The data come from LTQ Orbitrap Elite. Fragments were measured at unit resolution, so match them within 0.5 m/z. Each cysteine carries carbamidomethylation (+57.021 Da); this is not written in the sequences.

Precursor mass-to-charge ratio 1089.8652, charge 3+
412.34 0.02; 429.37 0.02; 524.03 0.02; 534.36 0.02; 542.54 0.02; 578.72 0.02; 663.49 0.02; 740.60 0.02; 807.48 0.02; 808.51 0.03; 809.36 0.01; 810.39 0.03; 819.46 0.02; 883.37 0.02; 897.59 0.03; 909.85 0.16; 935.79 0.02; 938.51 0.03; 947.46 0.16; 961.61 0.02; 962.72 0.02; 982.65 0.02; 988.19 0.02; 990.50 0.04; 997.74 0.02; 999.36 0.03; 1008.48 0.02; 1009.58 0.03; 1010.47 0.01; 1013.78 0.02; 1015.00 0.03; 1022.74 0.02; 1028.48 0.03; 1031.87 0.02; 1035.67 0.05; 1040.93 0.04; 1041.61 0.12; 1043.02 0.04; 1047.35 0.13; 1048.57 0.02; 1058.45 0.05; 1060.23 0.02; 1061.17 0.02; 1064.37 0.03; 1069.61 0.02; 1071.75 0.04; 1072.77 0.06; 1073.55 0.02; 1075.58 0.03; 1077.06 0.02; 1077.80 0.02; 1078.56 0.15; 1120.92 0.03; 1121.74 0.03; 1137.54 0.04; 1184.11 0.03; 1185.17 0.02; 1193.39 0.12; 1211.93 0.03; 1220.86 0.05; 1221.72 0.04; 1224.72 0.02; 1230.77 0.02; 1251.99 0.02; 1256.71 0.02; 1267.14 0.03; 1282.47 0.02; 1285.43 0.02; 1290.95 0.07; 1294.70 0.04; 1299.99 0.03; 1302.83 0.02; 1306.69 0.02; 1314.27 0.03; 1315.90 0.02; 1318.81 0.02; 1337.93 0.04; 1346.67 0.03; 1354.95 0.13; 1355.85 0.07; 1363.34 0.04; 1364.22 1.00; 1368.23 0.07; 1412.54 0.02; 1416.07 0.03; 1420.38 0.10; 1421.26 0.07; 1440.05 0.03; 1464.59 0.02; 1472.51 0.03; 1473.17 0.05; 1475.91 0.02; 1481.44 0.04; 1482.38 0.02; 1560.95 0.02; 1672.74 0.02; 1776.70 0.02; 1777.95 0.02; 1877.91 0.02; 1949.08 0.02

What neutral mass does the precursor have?
The m/z less the proton mass (1.00728), all multiplied by 3, is 3266.574 Da.

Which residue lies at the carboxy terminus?
Residue: lysine (K).

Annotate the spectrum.
534.36 (y4), 807.48 (y13++), 810.39 (y6), 909.85 (y22+++), 938.51 (y7), 947.46 (y23+++), 1009.58 (y8), 1010.47 (y8 13C), 1022.74 (b17++), 1041.61 (b26+++ or y26-NH3+++), 1047.35 (y26+++), 1137.54 (y9), 1193.39 (y19++), 1224.72 (y10), 1354.95 (y22-H2O++ or y22-NH3++), 1420.38 (y23++), 1481.44 (b25++)

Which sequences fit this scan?
- EGLELPEDEEEKKKMEESKAKFENLCK (99%)

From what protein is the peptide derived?
Heat shock protein HSP 90-beta (Hsp90ab1, P11499), residues 539 to 565.

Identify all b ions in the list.
b17 and b25.

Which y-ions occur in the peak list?
y4, y6, y7, y8, y9, y10, y13, y19, y22, y23 and y26.